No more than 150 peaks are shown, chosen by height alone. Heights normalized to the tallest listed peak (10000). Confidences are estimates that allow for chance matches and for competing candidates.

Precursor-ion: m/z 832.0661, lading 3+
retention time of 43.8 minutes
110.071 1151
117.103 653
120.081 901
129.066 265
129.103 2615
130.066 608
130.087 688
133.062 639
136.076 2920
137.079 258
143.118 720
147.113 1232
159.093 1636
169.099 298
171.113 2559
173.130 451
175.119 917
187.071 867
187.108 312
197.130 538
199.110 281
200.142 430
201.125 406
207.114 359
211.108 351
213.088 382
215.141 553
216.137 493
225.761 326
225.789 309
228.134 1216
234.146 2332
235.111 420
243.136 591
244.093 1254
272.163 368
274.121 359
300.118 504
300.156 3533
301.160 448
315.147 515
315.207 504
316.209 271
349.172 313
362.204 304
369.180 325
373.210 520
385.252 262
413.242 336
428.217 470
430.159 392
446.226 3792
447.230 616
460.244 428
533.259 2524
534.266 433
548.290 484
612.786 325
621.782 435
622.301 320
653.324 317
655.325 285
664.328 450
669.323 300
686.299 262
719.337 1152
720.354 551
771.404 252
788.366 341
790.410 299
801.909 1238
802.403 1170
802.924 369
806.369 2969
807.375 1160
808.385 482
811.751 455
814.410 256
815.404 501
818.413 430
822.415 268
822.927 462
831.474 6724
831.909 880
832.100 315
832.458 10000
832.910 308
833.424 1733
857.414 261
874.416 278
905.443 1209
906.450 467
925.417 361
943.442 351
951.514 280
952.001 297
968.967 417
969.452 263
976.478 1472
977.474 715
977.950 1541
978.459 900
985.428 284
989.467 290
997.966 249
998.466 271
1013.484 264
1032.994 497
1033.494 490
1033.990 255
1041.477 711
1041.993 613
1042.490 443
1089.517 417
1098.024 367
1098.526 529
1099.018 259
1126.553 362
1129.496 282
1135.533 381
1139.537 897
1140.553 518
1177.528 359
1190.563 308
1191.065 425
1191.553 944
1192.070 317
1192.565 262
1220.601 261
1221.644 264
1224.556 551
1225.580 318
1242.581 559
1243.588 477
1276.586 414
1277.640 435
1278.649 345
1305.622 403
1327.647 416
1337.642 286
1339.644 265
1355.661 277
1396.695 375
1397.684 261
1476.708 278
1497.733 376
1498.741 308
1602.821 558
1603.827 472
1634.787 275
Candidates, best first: {"IGELSSEGSHTGSIYAVSWSPDSK": "high, 99%"}
Modified residues: none | Elemental formula: C108H164N28O40 | Theoretical neutral mass: 2493.1660 Da | Precursor error: +4.2 ppm | Matched intensity: 47% | Bonds covered: 19 of 23 | Neutral mass: 2493.176 Da | Residues whose order the peaks leave open: I1-G2, S6-S9
Interpreted peaks:
446.226,y4
300.156,b3
806.369,y7
136.076,Y immonium
129.103,y1-18
171.113,b2
533.259,y5
234.146,y2
159.093,W immonium
976.478,y9
147.113,y1
905.443,y8
807.375,y7 M+1
719.337,y6
110.071,H immonium
1139.537,y10
187.071,internal GE
143.118,a2
977.474,y9 M+1
1041.477,y20^2
130.087,y1-17
447.230,y4 M+1
243.136,internal EL
215.141,internal EL-28
1224.556,b13-18
1098.526,y21^2 M+1
300.118,internal SPD
216.137,y2-18
808.385,y7 M+2
428.217,y4-18
906.450,y8 M+1
173.130,internal LS-28
301.160,b3 M+1
621.782,b13^2
534.266,y5 M+1
235.111,internal YA
1089.517,y21-17^2
1327.647,a14
201.125,internal LS
213.088,internal PD
1497.733,y14
1396.695,y13
272.163,a3
1098.024,y21^2
207.114,internal YA-28
274.121,internal SW
788.366,y7-18
413.242,b4
612.786,b13-18^2
349.172,y3
187.108,internal VS
1498.741,y14 M+1
669.323,b14-18^2
169.099,internal VS-18
1337.642,b14-18
1355.661,b14
1634.787,y15
998.466,y19^2 M+1
1339.644,y12
137.079,Y immonium M+1
997.966,y19^2
Looks chimeric with: DQADYISVPVEGPYKPPHYRY (3+, m/z 832.07): b2 244.093, b4 430.159, b9 989.467, y10 1277.640, y13 1602.821

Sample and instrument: The origin of the sample is Triticum aestivum. Conditions of this sample: material: protoplasts; genotype: transient expression of TaSGT1-GFP; treatment: bait TaSGT1-GFP; time: 16 h after transfection; extract: immunoprecipitation eluate. Proteins were proteolysed with trypsin. MS/MS fragmentation: HCD.